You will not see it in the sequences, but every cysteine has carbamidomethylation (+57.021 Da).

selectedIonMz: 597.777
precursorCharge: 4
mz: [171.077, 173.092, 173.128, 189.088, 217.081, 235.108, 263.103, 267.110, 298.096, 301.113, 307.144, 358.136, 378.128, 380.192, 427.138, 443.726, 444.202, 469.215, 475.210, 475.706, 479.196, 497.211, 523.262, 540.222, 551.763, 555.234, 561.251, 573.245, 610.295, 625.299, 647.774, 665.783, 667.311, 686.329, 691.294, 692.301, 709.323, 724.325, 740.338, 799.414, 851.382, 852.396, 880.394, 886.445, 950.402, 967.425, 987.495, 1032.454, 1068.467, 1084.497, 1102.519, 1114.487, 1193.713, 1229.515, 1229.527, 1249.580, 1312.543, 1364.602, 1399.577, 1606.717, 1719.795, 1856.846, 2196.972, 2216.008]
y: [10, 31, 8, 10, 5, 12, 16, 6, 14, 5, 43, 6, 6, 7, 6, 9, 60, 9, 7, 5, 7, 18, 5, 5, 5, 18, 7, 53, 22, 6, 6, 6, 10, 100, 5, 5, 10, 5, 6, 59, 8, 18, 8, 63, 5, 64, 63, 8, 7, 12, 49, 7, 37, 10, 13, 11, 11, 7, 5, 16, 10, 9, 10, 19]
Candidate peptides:
* ATSGNTHLGGQDFDTSLLEHCK - 0.99
Backbone bonds with an ion: 13 of 21
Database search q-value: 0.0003
Measured neutral mass: 2387.079 Da
Order not shown by the fragments: A1-T2, S3-T6, G9-D12, C21-K22
Peak identities: 307.144: y2 | 444.202: y3 | 573.245: y4 | 686.329: y5 | 799.414: y6 | 886.445: y7 | 443.726: y7^2 | 987.495: y8 | 1102.519: y9 | 551.763: y9^2 | 1249.580: y10 | 625.299: y10^2 | 1606.717: y14 | 1719.795: y15 | 1856.846: y16 | 2216.008: y20 | 173.092: b2 | 555.234: y4-18 | 561.251: b12-18^2 | 692.301: b14-18^2 | 171.077: int. TS-18 | 189.088: int. TS | 217.081: int. DT | 235.108: int. DF-28 | 263.103: int. DF | 267.110: int. EH | 298.096: int. HC | 301.113: int. GQD | 358.136: int. GGQD | 378.128: int. DFD | 380.192: int. LEH | 427.138: int. EHC | 540.222: int. LEHC

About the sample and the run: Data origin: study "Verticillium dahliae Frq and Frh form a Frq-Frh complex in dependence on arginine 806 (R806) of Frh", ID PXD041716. The sample is from Verticillium dahliae JR2. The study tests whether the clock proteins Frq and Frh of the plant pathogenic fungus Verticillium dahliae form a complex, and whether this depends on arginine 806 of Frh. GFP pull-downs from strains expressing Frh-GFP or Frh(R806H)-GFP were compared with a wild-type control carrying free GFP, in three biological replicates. Conditions of this sample: strain: JR2; material: mycelium; medium: simulated xylem medium; time: 2 days; extract: GFP pull-down eluate. Protein digestion was performed with trypsin. Acquisition was done on Q Exactive HF. These are deconvoluted peaks, so an ion of higher charge, the precursor included, can appear at its 1+ m/z.